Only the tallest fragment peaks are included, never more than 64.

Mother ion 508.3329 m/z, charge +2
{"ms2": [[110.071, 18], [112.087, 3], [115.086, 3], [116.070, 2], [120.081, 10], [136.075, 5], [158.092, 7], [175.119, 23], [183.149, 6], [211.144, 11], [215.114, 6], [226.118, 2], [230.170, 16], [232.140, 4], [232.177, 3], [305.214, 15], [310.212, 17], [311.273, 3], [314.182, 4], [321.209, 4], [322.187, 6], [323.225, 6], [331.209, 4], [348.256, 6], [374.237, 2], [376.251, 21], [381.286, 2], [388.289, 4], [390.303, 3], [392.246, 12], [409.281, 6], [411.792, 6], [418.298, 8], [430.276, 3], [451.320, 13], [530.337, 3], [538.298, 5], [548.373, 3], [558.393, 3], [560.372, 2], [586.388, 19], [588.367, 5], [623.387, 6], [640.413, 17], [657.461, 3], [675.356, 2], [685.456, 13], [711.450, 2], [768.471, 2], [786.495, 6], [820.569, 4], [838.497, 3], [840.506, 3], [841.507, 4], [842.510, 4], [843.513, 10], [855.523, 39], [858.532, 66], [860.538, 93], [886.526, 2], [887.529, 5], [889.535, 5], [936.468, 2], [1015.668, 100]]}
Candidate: (tmtpro)-APLVVGR (firm, 99%)
Modifications: a TMTpro tag on the N-terminus
Mass error: +0.2 ppm
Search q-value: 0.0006
Residues the ladder does not order: P2-L3
Identified fragments: y1+ (175.119), y2+ (232.140), y3+ (331.209), y4+ (430.276), y6+ (640.413), b1+ (376.251), b3+ (586.388), b4+ (685.456), y1-NH3+ (158.092), y2-NH3+ (215.114), y3-NH3+ (314.182), y6-NH3+ (623.387), a1+ (348.256), a3+ (558.393), a4+ (657.461), R-NH3 immonium (112.087), whole tag (305.214)

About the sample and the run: The material is from Mus musculus. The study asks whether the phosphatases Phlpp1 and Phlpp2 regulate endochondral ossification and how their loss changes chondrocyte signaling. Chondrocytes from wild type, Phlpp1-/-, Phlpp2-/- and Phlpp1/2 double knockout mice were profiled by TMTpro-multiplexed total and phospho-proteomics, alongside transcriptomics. Conditions of this sample: material: chondrocytes; extract: total protein (unenriched); fraction: 11. For digestion, trypsin was used. These spectra were measured on Orbitrap Fusion Lumos.